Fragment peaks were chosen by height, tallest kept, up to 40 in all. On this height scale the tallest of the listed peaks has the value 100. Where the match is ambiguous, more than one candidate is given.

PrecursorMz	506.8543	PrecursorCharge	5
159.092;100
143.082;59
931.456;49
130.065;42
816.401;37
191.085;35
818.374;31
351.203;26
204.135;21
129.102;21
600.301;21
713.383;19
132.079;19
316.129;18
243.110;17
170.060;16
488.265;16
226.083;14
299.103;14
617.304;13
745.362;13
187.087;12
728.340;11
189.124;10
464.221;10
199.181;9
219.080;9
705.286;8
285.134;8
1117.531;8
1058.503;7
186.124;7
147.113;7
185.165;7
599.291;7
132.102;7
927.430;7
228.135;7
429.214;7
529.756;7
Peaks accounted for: 129.102 y1-H2O+; 147.113 y1+; 159.092 immonium W; 186.124 y2-H2O+; 191.085 a2+; 204.135 y2+; 219.080 b2+; 228.135 internal LN; 243.110 internal NQ; 285.134 internal HF; 316.129 internal WE; 351.203 y3+; 429.214 internal IWE; 464.221 y8-NH3++; 488.265 y4+; 529.756 y9++; 599.291 y5-H2O+; 617.304 y5+; 705.286 b7+; 728.340 y6-NH3+; 745.362 y6+; 816.401 y7+; 818.374 b8+; 927.430 y8-NH3+; 931.456 b9+; 1058.503 y9+; 1117.531 b10+
Likeliest peptide: SMGGKEDLIWELLNQAQEHFGK
How sure: 99%
Alternatives: n/a
Modifications: none | Chemical formula: C112H172N30O35S | Calculated mass: 2529.2322 Da | Precursor mass error: +1.1 ppm | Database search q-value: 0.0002 | Precursor neutral mass: 2529.235 Da

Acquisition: organism=Homo sapiens. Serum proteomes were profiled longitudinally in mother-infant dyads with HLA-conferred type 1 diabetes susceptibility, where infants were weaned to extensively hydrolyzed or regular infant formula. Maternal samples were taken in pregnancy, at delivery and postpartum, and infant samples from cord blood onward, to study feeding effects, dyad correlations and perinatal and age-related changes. The peptides result from digestion with trypsin. The measurements used Q Exactive HF as the mass spectrometer and HCD for fragmentation.